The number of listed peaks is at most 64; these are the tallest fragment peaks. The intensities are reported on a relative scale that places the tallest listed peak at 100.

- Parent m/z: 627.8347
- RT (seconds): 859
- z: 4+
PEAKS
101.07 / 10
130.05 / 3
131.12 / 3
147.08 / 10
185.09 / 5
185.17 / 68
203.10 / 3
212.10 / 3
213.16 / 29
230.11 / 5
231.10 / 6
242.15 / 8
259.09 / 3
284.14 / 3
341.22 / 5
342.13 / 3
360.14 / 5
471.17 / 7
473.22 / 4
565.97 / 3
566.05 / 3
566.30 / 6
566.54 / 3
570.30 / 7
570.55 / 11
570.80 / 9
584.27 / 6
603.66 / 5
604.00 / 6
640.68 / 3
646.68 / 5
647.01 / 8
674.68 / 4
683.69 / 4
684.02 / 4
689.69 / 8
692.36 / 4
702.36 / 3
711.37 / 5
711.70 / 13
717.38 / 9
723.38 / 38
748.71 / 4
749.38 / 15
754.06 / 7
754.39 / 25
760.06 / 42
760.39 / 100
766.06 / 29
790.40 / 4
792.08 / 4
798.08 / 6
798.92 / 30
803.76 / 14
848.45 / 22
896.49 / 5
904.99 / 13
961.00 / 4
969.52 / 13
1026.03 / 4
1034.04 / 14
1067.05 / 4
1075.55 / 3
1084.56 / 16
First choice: VLQTEELVVNKQQRETKNSHQ (prob. 0.99)
Mods: none
Formula: C105H178N34O37
Calculated mass: 2507.3092 Da
Bonds covered: 12 of 20
From protein: Semenogelin-2 (SEMG2, Q02383)
Residues: 195-215
Neutral mass: 2507.310 Da
Peptide ends: one end was not made by the enzyme
Residues whose order the peaks leave open: K11-S19
Fragment matches: imm. Q 101.07, y1-NH3 130.05, y1 147.08, a2 185.17, int(TE-CO) 203.10, int(QT-H2O) 212.10, b2 213.16, int(QT) 230.11, int(TE) 231.10, int(LQ) 242.15, int(EE) 259.09, y2 284.14, b3 341.22, int(TEE-H2O) 342.13, int(TEE) 360.14, int(TEEL) 473.22, y14+++ 565.97, y14+++ iso1 566.30, y15+++ 603.66, y15+++ iso1 604.00, y16+++ 646.68, y16+++ iso1 647.01, y17+++ 689.69, y11++ 692.36, y18+++ 723.38, y12++ 749.38, y19+++ 766.06, y13-NH3++ 790.40, y13++ 798.92, y20+++ 803.76, y14++ 848.45, y15-NH3++ 896.49, y15++ 904.99, y16-NH3++ 961.00, y16++ 969.52, y17++ 1034.04, y18-H2O++ 1075.55, y18++ 1084.56

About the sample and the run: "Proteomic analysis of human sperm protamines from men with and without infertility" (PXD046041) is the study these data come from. Source organism: Homo sapiens. Sample details: material: sperm; extract: acid-extracted protamines, gel bands of protamine 1 and 2. For digestion, chymotrypsin was used. The data come from Orbitrap Fusion Lumos.